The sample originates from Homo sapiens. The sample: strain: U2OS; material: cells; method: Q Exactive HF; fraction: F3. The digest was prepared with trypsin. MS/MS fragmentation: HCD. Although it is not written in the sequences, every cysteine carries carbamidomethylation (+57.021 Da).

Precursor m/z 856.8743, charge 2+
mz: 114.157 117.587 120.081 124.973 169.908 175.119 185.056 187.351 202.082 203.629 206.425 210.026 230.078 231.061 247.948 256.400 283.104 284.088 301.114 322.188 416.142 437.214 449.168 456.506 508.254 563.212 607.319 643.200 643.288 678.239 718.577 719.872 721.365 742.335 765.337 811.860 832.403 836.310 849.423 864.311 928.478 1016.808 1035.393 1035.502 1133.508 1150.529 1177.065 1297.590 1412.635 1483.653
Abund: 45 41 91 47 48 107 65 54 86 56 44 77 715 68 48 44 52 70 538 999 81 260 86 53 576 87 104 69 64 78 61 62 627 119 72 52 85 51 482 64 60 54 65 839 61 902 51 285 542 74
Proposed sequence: NDAN(deam)FDWQNVADFR
Est. probability: 0.99
Elemental formula: C75H101N21O26
Error: +6.6 ppm
Explained intensity: 86%
Cleavages seen: 12 of 13
From protein: Myb/SANT-like DNA-binding domain-containing protein 4 (MSANTD4, Q8NCY6)
Position in protein: 119-132
Species: Homo sapiens
Neutral mass: 1711.734 Da
Fragment assignments:
322.188 → y(2)
1150.529 → y(9)
1035.502 → y(8)
230.078 → b(2)
721.365 → y(6)
508.254 → y(4)
1412.635 → y(11)
301.114 → b(3)
849.423 → y(7)
1297.590 → y(10)
437.214 → y(3)
742.335 → y(12)++
175.119 → y(1)
607.319 → y(5)
120.081 → F immonium
563.212 → b(5)
202.082 → a(2)
449.168 → internal DAN(deam)F
832.403 → y(7)-NH3
416.142 → b(4)
678.239 → b(6)
1483.653 → y(12)
284.088 → b(3)-NH3
864.311 → b(7)
1133.508 → y(9)-NH3
283.104 → b(3)-H2O